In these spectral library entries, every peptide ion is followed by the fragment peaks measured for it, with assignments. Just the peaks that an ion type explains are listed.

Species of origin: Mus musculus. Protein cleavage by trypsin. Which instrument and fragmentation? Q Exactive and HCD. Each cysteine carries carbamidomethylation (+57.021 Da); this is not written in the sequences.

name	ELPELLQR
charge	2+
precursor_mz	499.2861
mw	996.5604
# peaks
  m=70.07 h=999 P immonium
  m=84.04 h=72 E-H2O immonium
  m=86.10 h=298 L/I immonium
  m=102.05 h=78 a1
  m=175.12 h=160 y1
  m=199.11 h=241 int. PE-CO
  m=215.14 h=595 a2
  m=225.12 h=55 b2-H2O
  m=227.10 h=361 int. PE
  m=242.15 h=23 int. LQ
  m=243.13 h=47 b2
  m=286.15 h=42 y2-NH3
  m=303.18 h=97 y2
  m=340.19 h=129 b3
  m=369.22 h=35 y6-H2O++
  m=378.22 h=323 y6++
  m=399.23 h=31 y3-NH3
  m=416.26 h=206 y3
  m=451.22 h=25 b4-H2O
  m=529.34 h=437 y4
  m=640.38 h=23 y5-H2O
  m=641.36 h=22 y5-NH3
  m=658.39 h=365 y5
  m=755.44 h=569 y6
//
ID confidence: 99%

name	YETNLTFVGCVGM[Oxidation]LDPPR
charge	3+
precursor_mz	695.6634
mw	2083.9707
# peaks
  m=158.09 h=19 y1-NH3
  m=175.12 h=180 y1
  m=205.06 h=33 int. GM[Oxidation]
  m=215.14 h=20 int. LT
  m=216.10 h=55 int. TN
  m=218.06 h=41 int. GC
  m=221.13 h=36 int. TF-CO
  m=228.13 h=24 int. NL
  m=249.12 h=33 int. TF
  m=265.12 h=90 a2
  m=272.17 h=37 y2
  m=293.11 h=62 b2
  m=304.13 h=29 int. VGM[Oxidation]
  m=311.17 h=26 int. TNL-H2O
  m=317.13 h=67 int. VGC
  m=329.18 h=24 int. TNL
  m=351.21 h=42 y3-H2O
  m=352.20 h=47 y3-NH3
  m=369.22 h=999 y3
  m=376.15 h=35 b3-H2O
  m=394.16 h=21 b3
  m=484.25 h=42 y4
  m=597.33 h=55 y5
  m=621.29 h=33 b5
  m=704.32 h=27 b6-H2O
  m=737.39 h=135 y7-CH4SO
  m=744.36 h=30 y6
  m=801.39 h=160 y7
  m=836.46 h=31 y8-CH4SO
  m=851.39 h=39 b7-H2O
  m=869.40 h=33 b7
  m=900.46 h=48 y8
  m=1025.49 h=20 b9
  m=1053.51 h=60 y10-CH4SO
  m=1117.51 h=56 y10
//
ID confidence: 99%